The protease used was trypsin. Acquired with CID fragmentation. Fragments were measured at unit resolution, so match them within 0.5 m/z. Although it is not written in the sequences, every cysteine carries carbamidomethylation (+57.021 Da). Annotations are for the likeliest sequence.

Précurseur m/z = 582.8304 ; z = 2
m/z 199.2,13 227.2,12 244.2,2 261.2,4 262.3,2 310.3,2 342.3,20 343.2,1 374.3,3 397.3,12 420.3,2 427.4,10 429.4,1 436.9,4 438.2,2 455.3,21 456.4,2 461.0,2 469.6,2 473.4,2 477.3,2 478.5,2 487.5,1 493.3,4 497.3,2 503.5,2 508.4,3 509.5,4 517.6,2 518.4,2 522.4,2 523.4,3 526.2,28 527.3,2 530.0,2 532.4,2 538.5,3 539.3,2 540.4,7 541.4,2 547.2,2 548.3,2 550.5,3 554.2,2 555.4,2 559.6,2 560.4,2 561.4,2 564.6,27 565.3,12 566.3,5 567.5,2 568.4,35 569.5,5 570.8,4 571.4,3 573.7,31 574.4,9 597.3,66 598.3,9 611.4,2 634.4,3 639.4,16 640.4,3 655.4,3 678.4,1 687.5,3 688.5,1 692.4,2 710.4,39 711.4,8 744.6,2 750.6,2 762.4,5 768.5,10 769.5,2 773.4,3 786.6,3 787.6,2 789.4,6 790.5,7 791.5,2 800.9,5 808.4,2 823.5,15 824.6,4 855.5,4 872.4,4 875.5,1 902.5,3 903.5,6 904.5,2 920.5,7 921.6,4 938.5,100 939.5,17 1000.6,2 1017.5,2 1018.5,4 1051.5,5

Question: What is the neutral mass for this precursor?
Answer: (m/z − 1.00728) × 2 = 1163.646 Da.

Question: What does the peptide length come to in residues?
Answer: A total of 10 residues.

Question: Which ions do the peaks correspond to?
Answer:
y2 310.3
y3 397.3
y4 526.2
y5 597.3
y6 710.4
y7 823.5
y8 938.5
y9 1051.5
b2 227.2
b3 342.3
b4 455.3
b5 568.4
b6 639.4
b7 768.5
b8 855.5
b9 1018.5
y8-18 920.5
a2 199.2
a4 427.4
a5 540.4
precursor-18^2+ 573.7
b4 13C 456.4
y4 13C 527.3
b5 13C 569.5
y5 13C 598.3
b6 13C 640.4
y6 13C 711.4
b7 13C 769.5
y7 13C 824.6
y8 13C 939.5

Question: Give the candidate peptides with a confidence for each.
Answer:
  LLDLLAESYK (near certain)

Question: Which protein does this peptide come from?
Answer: Serine/threonine-protein kinase RIO1 (CGI_10020370, K1QMX2), residues 636 to 645; number of other genes with the same peptide: 2.

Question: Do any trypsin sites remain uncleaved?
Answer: No.